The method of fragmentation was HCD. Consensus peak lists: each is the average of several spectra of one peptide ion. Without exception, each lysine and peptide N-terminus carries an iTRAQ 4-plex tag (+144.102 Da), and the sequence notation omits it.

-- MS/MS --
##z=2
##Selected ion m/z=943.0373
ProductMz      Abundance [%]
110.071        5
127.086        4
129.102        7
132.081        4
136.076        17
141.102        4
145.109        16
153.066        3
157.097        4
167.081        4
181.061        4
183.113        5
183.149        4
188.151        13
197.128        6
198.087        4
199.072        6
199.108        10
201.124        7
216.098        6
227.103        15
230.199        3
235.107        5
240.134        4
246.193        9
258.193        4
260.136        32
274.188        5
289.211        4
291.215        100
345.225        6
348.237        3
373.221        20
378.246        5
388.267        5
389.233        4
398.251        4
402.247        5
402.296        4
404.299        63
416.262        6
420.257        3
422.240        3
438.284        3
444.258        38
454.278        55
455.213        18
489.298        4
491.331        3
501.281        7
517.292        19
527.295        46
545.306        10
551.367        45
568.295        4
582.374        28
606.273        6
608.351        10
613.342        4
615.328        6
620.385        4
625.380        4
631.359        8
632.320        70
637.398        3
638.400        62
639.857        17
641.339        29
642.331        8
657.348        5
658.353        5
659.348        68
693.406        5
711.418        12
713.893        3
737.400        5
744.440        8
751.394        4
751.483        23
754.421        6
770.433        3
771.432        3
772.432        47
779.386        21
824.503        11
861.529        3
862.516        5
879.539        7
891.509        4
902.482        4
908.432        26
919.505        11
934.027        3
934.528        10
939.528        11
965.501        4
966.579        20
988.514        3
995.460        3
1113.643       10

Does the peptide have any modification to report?
Nope.

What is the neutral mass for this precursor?
By the relation M = (m/z − 1.00728) × 2, M is 1884.060 Da.

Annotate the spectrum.
291.215 y1+ +K, 404.299 y2+ +L, 551.367 y3+ +F, 638.400 y4+ +S, 751.483 y5+ +L, 879.539 y6+ +Q, 966.579 y7+ +S, 1113.643 y8+ +F, 260.136 b1+ +D, 373.221 b2+ +L, 444.258 b3+ +A, 545.306 b4+ +T, 659.348 b5+ +N, 772.432 b6+ +L, 919.505 b7+ +F, 274.188 y1-NH3+, 620.385 y4-H2O+, 861.529 y6-H2O+, 862.516 y6-NH3+, 527.295 b4-H2O+, 641.339 b5-H2O+, 754.421 b6-H2O+, 902.482 b7-NH3+, 988.514 b8-H2O+, 345.225 a2+, 416.262 a3+, 631.359 a5+, 744.440 a6+, 891.509 a7+, 934.027 prec-H2O++, 934.528 prec-NH3++, 183.113 LS-H2O internal, 198.087 TN-H2O internal, 201.124 LS internal, 216.098 TN internal, 235.107 FS internal, 145.109 cleaved tag, 642.331 b5-H2O+ isotope

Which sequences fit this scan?
DLATNLFSQLSFLK
Chance of being right: 99%

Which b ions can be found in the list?
b1, b2, b3, b4, b5, b6 and b7.

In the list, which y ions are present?
y1, y2, y3, y4, y5, y6, y7 and y8.